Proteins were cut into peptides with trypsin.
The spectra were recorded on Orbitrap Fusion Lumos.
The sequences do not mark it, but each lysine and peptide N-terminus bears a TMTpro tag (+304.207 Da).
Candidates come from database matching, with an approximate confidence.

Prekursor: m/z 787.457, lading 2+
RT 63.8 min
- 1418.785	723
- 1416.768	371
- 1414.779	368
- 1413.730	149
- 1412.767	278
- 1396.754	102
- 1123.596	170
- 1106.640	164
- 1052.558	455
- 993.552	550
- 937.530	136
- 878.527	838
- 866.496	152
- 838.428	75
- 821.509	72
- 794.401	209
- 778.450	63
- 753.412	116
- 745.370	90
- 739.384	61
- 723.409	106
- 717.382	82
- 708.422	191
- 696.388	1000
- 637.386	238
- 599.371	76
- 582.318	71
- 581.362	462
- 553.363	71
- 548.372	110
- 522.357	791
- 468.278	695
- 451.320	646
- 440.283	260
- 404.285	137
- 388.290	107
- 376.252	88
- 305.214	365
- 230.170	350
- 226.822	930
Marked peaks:
y(1) +K	451.320
y(2) +A	522.357
y(3) +D	637.386
y(4) +A	708.422
y(5) +L	821.509
y(6) +G	878.527
y(7) +D	993.552
y(8) +L	1106.640
b(1) +Y	468.278
b(2) +L	581.362
b(3) +D	696.388
b(4) +G	753.412
b(5) +L	866.496
b(6) +A	937.530
b(7) +D	1052.558
b(8) +A	1123.596
a(1)	440.283
a(2)	553.363
parent-H2O²⁺	778.450
tag ion	305.214
Rank 1: YLDGLADAK (secure)
Modified residues: only the fixed ones | Share of listed intensity explained: 62% | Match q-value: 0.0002